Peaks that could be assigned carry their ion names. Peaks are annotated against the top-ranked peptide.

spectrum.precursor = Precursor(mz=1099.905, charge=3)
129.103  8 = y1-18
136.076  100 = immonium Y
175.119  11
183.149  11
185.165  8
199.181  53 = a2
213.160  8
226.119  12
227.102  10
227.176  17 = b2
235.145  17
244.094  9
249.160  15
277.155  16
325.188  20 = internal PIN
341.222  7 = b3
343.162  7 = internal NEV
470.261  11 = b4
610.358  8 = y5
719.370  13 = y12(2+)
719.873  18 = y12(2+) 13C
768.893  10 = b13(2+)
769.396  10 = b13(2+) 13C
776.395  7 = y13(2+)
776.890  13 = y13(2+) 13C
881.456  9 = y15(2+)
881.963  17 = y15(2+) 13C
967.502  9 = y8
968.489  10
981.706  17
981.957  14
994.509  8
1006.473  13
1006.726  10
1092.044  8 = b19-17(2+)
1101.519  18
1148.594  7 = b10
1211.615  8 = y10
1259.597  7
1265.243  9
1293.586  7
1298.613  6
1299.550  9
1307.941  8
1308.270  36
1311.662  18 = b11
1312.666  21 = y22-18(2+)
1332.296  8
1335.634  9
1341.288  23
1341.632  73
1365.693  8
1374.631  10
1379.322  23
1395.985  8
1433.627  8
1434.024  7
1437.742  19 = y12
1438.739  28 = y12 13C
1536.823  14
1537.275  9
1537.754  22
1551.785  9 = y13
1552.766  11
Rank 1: LLNEVSNLHQYPQPINPELMDEISKFTK
Match confidence: toss-up
Other contenders: LINEVSNLHQYPQPINPELMDEISKFTK (toss-up)
The sequence fits with Ile and with Leu.

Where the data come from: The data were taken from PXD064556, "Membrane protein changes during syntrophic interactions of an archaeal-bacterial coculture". The study covers Nitratidesulfovibrio vulgaris str. Hildenborough and Methanococcus maripaludis S2. The sample: treatment: monoculture; material: whole cells; medium: CCMA medium, anaerobic, 37 °C; time: stationary phase. enzyme=trypsin. Measured on Orbitrap Exploris 480 (HCD).